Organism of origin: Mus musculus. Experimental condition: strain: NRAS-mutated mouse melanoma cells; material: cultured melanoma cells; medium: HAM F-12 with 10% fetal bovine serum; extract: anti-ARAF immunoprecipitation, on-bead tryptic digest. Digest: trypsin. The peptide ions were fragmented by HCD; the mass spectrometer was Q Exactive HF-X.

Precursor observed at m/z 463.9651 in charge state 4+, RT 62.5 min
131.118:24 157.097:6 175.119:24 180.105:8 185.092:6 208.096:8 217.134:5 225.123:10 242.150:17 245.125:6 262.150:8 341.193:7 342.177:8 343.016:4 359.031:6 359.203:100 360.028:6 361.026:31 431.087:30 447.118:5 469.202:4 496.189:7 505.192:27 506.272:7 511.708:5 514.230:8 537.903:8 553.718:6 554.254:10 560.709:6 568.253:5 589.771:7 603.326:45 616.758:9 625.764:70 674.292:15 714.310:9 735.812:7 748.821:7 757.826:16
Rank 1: LQPSSSPETGLDPFPSR + a calcium ion in place of two protons (+37.947 Da) (site open) (confidence 0.90)
Source protein: Ataxin-2-like protein (Atxn2l, Q7TQH0)
Peak annotations:
y(1)	175.12
y(2)	262.15
y(3)	359.20
y(3)++	180.11
y(4)	506.27
y(5)	603.33
y(13)++	714.31
y(14)++	757.83
b(2)	242.15
y(2)-NH3	245.13
y(3)-H2O	341.19
y(3)-NH3	342.18
y(14)-H2O++	748.82
b(2)-NH3	225.12
int(PS-CO)	157.10
int(PS)	185.09